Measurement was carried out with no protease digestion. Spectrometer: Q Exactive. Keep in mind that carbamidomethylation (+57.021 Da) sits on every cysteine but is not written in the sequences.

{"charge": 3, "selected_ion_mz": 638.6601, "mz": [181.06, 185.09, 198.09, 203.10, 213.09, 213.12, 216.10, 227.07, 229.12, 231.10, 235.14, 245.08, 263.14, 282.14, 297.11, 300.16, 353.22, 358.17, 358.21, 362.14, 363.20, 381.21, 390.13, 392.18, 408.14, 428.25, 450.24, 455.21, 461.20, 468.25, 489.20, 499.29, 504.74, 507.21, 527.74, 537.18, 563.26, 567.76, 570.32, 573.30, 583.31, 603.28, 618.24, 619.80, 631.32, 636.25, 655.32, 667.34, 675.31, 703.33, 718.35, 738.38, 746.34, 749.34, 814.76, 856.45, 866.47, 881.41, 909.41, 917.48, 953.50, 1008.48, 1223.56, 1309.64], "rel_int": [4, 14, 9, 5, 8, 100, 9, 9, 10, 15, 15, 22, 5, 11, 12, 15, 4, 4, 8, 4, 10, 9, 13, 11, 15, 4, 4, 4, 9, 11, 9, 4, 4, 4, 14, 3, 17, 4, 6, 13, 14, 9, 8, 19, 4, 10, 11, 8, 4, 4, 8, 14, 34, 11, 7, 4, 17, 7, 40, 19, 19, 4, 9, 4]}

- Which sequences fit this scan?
  EDYVELPPSVSQAAKSPP
Match probability: 90%

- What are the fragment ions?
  [(213.12, "y2+"), (227.07, "b2-H2O+"), (245.08, "b2+"), (282.14, "y3-H2O+"), (300.16, "y3+"), (358.17, "internal-SQAA"), (358.21, "internal-AAKS"), (381.21, "internal-PPSV"), (390.13, "b3-H2O+"), (392.18, "internal-YVE"), (408.14, "b3+"), (428.25, "y4+"), (489.20, "b4-H2O+"), (499.29, "y5+"), (507.21, "b4+"), (570.32, "y6+"), (583.31, "y12++"), (618.24, "b5-H2O+"), (636.25, "b5+"), (749.34, "b6+"), (866.47, "y9-H2O+"), (953.50, "y10-H2O+")]

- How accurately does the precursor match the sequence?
  The calculated value is m/z 638.6546, and the resulting error is +8.7 ppm.

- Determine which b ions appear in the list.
  b2, b3, b4, b5 and b6.

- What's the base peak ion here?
  The peak at m/z 213.12 comes from y2+, that is, the last 2 residues (PP), charge 1+.

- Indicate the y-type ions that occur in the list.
  y2, y3, y4, y5, y6 and y12.